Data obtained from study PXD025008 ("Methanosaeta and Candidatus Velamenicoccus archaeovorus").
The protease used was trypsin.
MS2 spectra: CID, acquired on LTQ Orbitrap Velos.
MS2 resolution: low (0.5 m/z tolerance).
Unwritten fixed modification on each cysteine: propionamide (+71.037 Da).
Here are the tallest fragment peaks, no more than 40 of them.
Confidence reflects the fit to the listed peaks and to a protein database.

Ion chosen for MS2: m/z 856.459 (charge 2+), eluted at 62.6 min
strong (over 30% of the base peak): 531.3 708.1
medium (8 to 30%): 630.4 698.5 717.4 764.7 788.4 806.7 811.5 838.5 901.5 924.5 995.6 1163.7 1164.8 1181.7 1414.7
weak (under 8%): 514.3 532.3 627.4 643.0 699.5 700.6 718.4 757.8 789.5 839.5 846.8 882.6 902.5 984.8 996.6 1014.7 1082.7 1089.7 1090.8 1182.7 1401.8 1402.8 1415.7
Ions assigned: 531.3 = y5, 630.4 = y6 +V, 717.4 = y7 +S, 788.4 = y8 +A, 901.5 = y9 +I, 1014.7 = y10 +I, 1414.7 = y13 +PCE, 708.1 = y13 2+, 764.7 = y14 2+ +L, 698.5 = b6, 811.5 = b7 +I, 924.5 = b8 +I, 995.6 = b9 +A, 1082.7 = b10 +S, 1181.7 = b11 +V, 514.3 = y5-NH3, 1163.7 = b11-H2O, 532.3 = y5 M+1, 699.5 = b6 M+1, 718.4 = y7 M+1, 789.5 = y8 M+1, 902.5 = y9 M+1, 1164.8 = b11-H2O M+1, 1182.7 = b11 M+1, 1415.7 = y13 M+1
Top candidate: LALPCEIIASVPSDGR
Confidence in the match: secure
Modifications: only the fixed ones
Calculated mass: 1710.8975 Da
Explained intensity: 83%
Backbone bonds with an ion: 8 of 15
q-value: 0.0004
Measured neutral mass: 1710.903 Da